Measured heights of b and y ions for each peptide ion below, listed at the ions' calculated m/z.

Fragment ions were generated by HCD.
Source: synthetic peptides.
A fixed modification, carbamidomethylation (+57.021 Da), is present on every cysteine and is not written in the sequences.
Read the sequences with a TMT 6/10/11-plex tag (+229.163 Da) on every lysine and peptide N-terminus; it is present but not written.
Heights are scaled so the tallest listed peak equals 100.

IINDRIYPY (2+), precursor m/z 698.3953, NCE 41
182.081[4.0] y1
279.134[100.0] y2
343.254[61.0] b1
421.258[63.0] b5++
442.197[13.0] y3
456.338[42.0] b2
477.800[6.0] b6++
555.281[1.0] y4
559.332[8.0] b7++
570.381[29.0] b3
685.408[63.0] b4
711.382[48.0] y5
826.409[6.0] y6
841.509[4.0] b5
940.452[9.0] y7
954.593[1.0] b6
1053.536[24.0] y8

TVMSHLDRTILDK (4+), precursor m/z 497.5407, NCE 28
246.155[1.0] y2++
302.697[2.0] y3++
331.218[5.0] b1
376.276[31.0] y1
390.548[3.0] b8+++
393.212[13.0] b5++
424.231[11.0] b9+++
430.286[29.0] b2
447.268[29.0] y9+++
449.755[3.0] b6++
461.925[10.0] b10+++
476.279[10.0] y10+++
487.813[12.0] y6++
491.303[31.0] y2
499.620[6.0] b11+++
507.268[2.0] b7++
519.959[2.0] y11+++
537.962[6.0] b12+++
545.327[35.0] y7++
561.327[24.0] b3
585.319[2.0] b8++
601.869[100.0] y8++
604.387[17.0] y3
635.842[6.0] b9++
648.359[44.0] b4
670.398[24.0] y9++
692.384[13.0] b10++
713.914[21.0] y10++
717.471[2.0] y4
748.926[2.0] b11++
779.435[4.0] y11++
785.418[2.0] b5
806.440[4.0] b12++
818.518[3.0] y5

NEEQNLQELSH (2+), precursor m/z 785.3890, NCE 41
156.077[74.0] y1
243.109[35.0] y2
344.213[14.0] b1
356.193[7.0] y3
473.256[28.0] b2
602.298[44.0] b3
730.357[47.0] b4
844.400[100.0] b5
957.484[31.0] b6
1085.542[19.0] b7
1214.585[13.0] b8

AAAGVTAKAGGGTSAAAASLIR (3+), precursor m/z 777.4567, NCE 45
175.119[100.0] y1
288.203[10.0] y2
301.207[71.0] b1
372.244[54.0] b2
401.287[4.0] y3
443.282[38.0] b3
488.319[9.0] y4
500.303[65.0] b4
559.356[9.0] y5
564.861[27.0] b8++
599.371[36.0] b5
600.379[20.0] b9++
628.890[7.0] b10++
630.393[8.0] y6
657.401[12.0] b11++
685.911[10.0] b12++
700.419[23.0] b6
701.430[18.0] y7
736.435[10.0] b13++
772.468[14.0] y8
779.951[20.0] b14++
780.457[17.0] y15++
815.470[24.0] b15++
815.976[18.0] y16++
850.988[19.0] b16++
859.500[11.0] y9
866.499[7.0] y17++
886.507[11.0] b17++
1015.581[4.0] y21++
1017.569[7.0] y11
1074.590[10.0] y12
1131.612[33.0] y13
1202.649[33.0] y14

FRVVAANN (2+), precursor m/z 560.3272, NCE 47
133.061[100.0] y1
247.104[19.4] y2
366.242[61.1] b4++
377.239[38.9] b1
401.760[77.8] b5++
437.279[30.6] b6++
494.301[36.1] b7++
533.340[47.2] b2
632.408[19.4] b3
731.477[33.3] b4
802.514[38.9] b5

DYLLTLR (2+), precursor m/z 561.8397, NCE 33
175.119[100.0] y1
288.203[10.0] y2
345.197[42.0] b1
389.251[4.0] y3
502.335[7.0] y4
508.260[25.0] b2
615.419[14.0] y5
621.345[69.0] b3
734.429[80.0] b4
778.482[63.0] y6
835.476[69.0] b5
948.560[20.0] b6

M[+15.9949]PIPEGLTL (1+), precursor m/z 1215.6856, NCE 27
377.206[37.0] b1
474.258[3.0] b2
587.342[100.0] b3
629.350[42.0] y6
813.438[14.0] b5
839.487[35.0] y8
870.459[5.0] b6
983.543[14.0] b7
1084.591[8.0] b8

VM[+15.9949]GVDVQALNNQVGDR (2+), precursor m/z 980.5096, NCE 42
175.119[100.0] y1
290.146[4.0] y2
329.239[63.0] b1
347.167[13.0] y3
446.236[12.0] y4
476.274[6.0] b2
533.295[5.0] b3
574.294[8.0] y5
607.318[1.0] y11++
632.364[5.0] b4
688.337[11.0] y6
747.391[19.0] b5
802.380[8.0] y7
846.459[6.0] b6
915.464[6.0] y8
974.518[4.0] b7
986.501[9.0] y9
1045.555[3.0] b8
1114.560[5.0] y10
1213.628[27.0] y11
1328.655[5.0] y12
1427.724[2.0] y13
1484.745[5.0] y14

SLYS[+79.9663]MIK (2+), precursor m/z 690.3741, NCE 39
317.202[89.0] b1
376.276[100.0] y1
430.286[50.0] b2
489.360[24.0] y2
593.350[24.0] b3
620.400[24.0] y3

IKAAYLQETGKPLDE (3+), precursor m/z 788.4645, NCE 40
148.060[3.0] y1
263.087[7.0] y2
343.254[16.0] b1
350.760[17.0] b2++
376.171[3.0] y3
386.278[42.0] b3++
421.797[100.0] b4++
473.224[18.0] y4
503.328[82.0] b5++
559.871[31.0] b6++
623.900[25.0] b7++
688.421[11.0] b8++
700.512[7.0] b2
738.945[3.0] b9++
767.456[3.0] b10++
771.549[8.0] b3
830.482[4.0] y5
842.586[12.0] b4
887.504[8.0] y6
946.085[2.0] b11++
988.551[7.0] y7
1005.650[12.0] b5
1117.594[4.0] y8
1245.652[1.0] y9
1246.792[2.0] b7

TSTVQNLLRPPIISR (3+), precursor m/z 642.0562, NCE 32
175.119[61.8] y1
262.151[5.9] y2
293.190[2.9] y5++
331.218[11.8] b1
341.716[26.5] y6++
418.250[2.9] b2
419.767[2.9] y7++
476.309[2.9] y8++
519.298[17.7] b3
532.851[2.9] y9++
585.372[5.9] y5
589.872[2.9] y10++
618.366[35.3] b4
621.872[97.1] b9++
670.398[2.9] b10++
682.425[100.0] y6
703.436[7.4] y12++
746.425[22.1] b5
753.959[10.3] y13++
775.467[51.5] b12++
797.475[29.4] y14++
832.009[44.1] b13++
860.468[25.0] b6
875.525[60.3] b14++
973.552[8.8] b7
1086.636[4.4] b8